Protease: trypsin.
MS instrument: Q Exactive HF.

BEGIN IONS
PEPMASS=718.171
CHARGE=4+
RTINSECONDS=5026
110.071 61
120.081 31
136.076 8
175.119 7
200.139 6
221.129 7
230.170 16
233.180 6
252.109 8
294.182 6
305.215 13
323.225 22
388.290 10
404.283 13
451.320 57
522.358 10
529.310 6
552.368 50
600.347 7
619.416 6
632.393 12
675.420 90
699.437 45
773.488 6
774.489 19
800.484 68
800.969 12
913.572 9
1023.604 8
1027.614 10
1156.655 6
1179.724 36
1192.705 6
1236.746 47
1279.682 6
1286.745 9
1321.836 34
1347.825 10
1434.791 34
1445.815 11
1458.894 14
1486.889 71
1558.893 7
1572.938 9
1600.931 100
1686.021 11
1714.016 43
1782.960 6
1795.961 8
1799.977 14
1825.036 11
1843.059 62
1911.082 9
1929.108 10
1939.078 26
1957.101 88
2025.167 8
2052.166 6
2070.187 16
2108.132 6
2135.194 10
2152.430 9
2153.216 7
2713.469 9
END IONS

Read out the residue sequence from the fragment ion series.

Precursor neutral mass is 2868.655 Da (m/z 718.171, charge state 4+).

Series: y; read from: C-terminus; start: water plus a proton (19.018):
y1 451.320: +432.302 = K(+304.21)
y2 552.368: +101.048 = T
y3 699.437: +147.069 = F
y4 800.484: +101.047 = T
y5 913.572: +113.088 = L/I
y6 1027.614: +114.042 = N
y7 1156.655: +129.041 = E
MH+ - last y ion: 1713.01 = unidentified residues

b fragments, read from the N-terminus, starting with one proton (1.007):
b1 404.283: +403.276 = V with the terminal +304.21
b3 632.393: +228.110 = a gap that fits D + L/I, or E + V, or M + P (order open)
b5 1179.724: +547.331 = a gap that fits D + K(+304.21) (order open)
b6 1236.746: +57.022 = G
b8 1486.889: +250.143 = a gap that fits H + L/I (order open)
b9 1600.931: +114.042 = N
b10 1714.016: +113.085 = L/I
b11 1843.059: +129.043 = E
b12 1957.101: +114.042 = N
b13 2070.187: +113.086 = L/I

Partial sequence: [TMTpro]-V[228.110][547.331]G[250.143]NLENLTFTK[TMTpro]. L is written for L/I.

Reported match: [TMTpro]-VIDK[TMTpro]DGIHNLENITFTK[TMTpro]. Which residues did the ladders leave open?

Gap 228.110 -> ID (228.111)
Gap 547.331 -> K[TMTpro]D (547.329)
Gap 250.143 -> IH (250.143)
Peptide mass: 2868.653 Da (calculated).

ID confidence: 99%
Peak annotations: 110.071: Imm-H | 120.081: Imm-F | 252.109: HN internal | 305.215: tag ion | 404.283: b1 | 451.320: y1 | 552.368: y2 | 632.393: b3 | 675.420: b7^2+ | 699.437: y3 | 800.484: y4 | 800.969: b9^2+ | 913.572: y5 | 1027.614: y6 | 1156.655: y7 | 1179.724: b5 | 1236.746: b6 | 1458.894: a8 | 1486.889: b8 | 1572.938: a9 | 1600.931: b9 | 1686.021: a10 | 1714.016: b10 | 1825.036: b11-H2O | 1843.059: b11 | 1929.108: a12 | 1939.078: b12-H2O | 1957.101: b12 | 2052.166: b13-H2O | 2070.187: b13 | 2153.216: b14-H2O